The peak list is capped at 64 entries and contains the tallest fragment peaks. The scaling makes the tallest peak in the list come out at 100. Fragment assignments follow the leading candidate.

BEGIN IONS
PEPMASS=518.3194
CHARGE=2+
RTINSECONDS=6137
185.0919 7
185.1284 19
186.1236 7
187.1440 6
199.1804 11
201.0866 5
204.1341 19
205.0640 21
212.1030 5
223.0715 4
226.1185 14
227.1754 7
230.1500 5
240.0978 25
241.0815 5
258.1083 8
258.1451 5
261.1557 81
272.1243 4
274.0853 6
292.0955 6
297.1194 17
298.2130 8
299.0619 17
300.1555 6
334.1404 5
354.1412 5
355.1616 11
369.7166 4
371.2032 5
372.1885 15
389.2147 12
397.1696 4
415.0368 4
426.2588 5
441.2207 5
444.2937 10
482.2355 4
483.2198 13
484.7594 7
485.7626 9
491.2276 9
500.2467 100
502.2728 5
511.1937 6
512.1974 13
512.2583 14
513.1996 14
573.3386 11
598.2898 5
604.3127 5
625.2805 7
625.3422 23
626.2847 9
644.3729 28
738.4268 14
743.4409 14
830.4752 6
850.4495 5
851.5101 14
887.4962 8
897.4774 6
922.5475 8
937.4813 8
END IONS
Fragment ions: 625.3422 -> y5; 185.1284 -> b2; 851.5101 -> y7; 512.2583 -> y4; 738.4268 -> y6; 298.2130 -> b3; 922.5475 -> y8; 441.2207 -> y3; 426.2588 -> y7^2+; 369.7166 -> y6^2+
Potential peptides: {"IALLLAHER": "very likely"}
Calculated mass: 1034.6237 Da | Mass error: +0.6 ppm | Bond coverage: 6 of 8 | Neutral mass: 1034.624 Da | Order not fixed by the main ion series: H7-R9

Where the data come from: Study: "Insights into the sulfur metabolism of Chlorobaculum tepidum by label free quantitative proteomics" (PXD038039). This one is from Chlorobaculum tepidum TLS. The sample: material: whole cell lysate; time: 40 hours post incubation. Peptides were generated by digestion with trypsin. Fragmentation used: HCD.